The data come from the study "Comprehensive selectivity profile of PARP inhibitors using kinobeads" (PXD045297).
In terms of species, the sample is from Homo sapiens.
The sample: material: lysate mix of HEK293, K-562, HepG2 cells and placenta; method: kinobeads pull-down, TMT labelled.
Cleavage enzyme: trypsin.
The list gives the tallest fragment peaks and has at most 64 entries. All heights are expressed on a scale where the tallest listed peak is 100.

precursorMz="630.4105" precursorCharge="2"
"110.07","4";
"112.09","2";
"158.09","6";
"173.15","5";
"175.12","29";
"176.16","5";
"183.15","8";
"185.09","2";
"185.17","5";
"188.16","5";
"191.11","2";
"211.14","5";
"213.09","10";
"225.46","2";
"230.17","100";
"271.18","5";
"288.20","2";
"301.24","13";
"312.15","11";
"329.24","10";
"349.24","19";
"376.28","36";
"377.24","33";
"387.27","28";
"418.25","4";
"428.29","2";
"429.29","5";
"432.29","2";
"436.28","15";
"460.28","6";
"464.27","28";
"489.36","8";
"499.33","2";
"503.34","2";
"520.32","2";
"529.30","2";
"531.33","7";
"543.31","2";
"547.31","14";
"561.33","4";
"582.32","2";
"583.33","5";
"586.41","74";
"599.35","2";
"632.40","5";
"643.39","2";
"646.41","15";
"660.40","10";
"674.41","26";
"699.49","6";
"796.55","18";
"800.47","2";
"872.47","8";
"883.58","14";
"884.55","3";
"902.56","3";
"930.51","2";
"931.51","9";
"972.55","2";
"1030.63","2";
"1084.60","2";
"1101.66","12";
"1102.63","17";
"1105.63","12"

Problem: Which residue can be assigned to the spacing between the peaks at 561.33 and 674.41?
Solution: That is a gap of 113.08, so it matches leucine or isoleucine (L/I) (residue mass 113.08).

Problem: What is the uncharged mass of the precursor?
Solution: 1258.806 Da, which is the difference m/z − 1.00728 multiplied by 2.

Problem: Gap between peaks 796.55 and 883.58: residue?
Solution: Delta = 87.03; match: serine (S) (residue mass 87.03).

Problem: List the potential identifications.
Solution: {"(+229.16)-FSPLPLK(+229.16)": 0.98}

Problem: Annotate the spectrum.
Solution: {"376.28": "y1", "489.36": "y2", "586.41": "y3", "699.49": "y4", "796.55": "y5", "883.58": "y6", "377.24": "b1", "464.27": "b2", "561.33": "b3", "674.41": "b4", "884.55": "b6", "543.31": "b3-H2O", "349.24": "a1", "436.28": "a2", "646.41": "a4", "183.15": "int. PL-CO", "185.09": "int. SP", "211.14": "int. PL", "230.17": "tag ion"}

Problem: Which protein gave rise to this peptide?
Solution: Homeodomain-interacting protein kinase 1 (HIPK1, Q86Z02), residues 284 to 290; it is shared, with other genes numbering 2.

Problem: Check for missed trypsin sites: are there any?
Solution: No.

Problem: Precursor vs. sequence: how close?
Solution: The calculated m/z equals 630.4100; accordingly, the error equals +0.8 ppm.